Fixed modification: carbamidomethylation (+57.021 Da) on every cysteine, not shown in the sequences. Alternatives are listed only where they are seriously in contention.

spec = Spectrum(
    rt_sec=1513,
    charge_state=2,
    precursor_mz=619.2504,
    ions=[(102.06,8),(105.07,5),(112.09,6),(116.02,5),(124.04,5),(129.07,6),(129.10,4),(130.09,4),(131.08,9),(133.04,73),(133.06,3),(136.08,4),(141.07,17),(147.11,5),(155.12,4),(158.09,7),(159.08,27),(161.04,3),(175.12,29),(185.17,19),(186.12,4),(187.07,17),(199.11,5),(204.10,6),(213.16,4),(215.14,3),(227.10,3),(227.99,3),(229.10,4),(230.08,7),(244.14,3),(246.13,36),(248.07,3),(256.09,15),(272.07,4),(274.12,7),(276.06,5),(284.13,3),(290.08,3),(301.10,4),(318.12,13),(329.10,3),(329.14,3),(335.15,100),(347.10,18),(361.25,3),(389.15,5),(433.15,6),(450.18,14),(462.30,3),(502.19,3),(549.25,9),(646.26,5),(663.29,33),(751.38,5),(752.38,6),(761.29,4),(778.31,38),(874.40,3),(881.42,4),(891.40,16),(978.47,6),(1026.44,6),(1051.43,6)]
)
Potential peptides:
* GECLDNVDCR, probability 99%
Mods: only the fixed ones; Theoretical neutral mass: 1236.4863 Da; Error: -0.1 ppm; Matched intensity: 72%; Bonds covered: 8 of 9; Neutral mass: 1236.486 Da; Residues the ladder does not order: G1-E2
Fragment matches: y2+ at 335.15, Imm-C(cam) at 133.04, y6+ at 778.31, internal CL-CO at 246.13, y5+ at 663.29, y1+ at 175.12, a2+ at 159.08, b3+ at 347.10, b2+ at 187.07, y7+ at 891.40, y3+ at 450.18, y2-NH3+ at 318.12, y4+ at 549.25, Imm-E at 102.06, y1-NH3+ at 158.09, internal DN at 230.08, internal CL at 274.12, Imm-R-NH3 at 112.09, y3-NH3+ at 433.15, y8+ at 1051.43, internal CLD at 389.15, internal DC at 276.06, y5-NH3+ at 646.26, y6-NH3+ at 761.29, internal EC-H2O at 272.07, internal EC at 290.08, internal DNV at 329.14, internal DC-CO at 248.07

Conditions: organism=Drosophila melanogaster. Recorded for this sample: extract: affinity pull-down. Enzyme: trypsin. Mass spectrometer: Q Exactive. Fragmentation method: HCD.